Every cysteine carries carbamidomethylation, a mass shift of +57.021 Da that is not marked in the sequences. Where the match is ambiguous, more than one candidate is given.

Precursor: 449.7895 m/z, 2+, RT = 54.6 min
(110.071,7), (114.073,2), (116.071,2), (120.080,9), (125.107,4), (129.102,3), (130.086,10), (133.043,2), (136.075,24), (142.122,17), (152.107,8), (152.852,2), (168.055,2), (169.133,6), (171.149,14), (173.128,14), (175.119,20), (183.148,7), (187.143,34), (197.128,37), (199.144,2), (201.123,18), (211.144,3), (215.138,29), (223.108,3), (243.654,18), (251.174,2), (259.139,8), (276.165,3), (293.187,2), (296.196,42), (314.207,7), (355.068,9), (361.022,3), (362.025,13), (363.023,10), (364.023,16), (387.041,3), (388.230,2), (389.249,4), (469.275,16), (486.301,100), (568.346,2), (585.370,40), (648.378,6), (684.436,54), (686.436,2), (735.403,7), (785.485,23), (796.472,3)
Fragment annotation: 171.149 -> VV-CO internal; 173.128 -> TV-CO internal; 175.119 -> y1; 183.148 -> PL-CO internal; 187.143 -> a2; 197.128 -> b2-H2O; 199.144 -> VV internal; 201.123 -> TV internal; 211.144 -> PL internal; 215.138 -> b2; 243.654 -> y4(2+); 259.139 -> y2-NH3; 276.165 -> y2; 293.187 -> y5(2+); 296.196 -> b3-H2O; 314.207 -> b3; 389.249 -> y3; 469.275 -> y4-NH3; 486.301 -> y4; 568.346 -> y5-NH3; 585.370 -> y5; 684.436 -> y6; 785.485 -> y7
Possible identities: {"LTVVPLTR": "near certain, 99%"}
Modified residues: none | Monoisotopic mass: 897.5648 Da | Explained intensity: 74% | Cleavages seen: 7 of 7

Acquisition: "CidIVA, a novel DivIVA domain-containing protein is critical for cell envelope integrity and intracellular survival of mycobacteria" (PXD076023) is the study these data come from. Experimental condition: organism: Mycobacterium smegmatis; material: cell lysate immunoprecipitate; treatment: anti-FLAG pull-down; time: 12 h growth. The protease used was trypsin. Instrument used: orbitrap. Fragmentation used: HCD.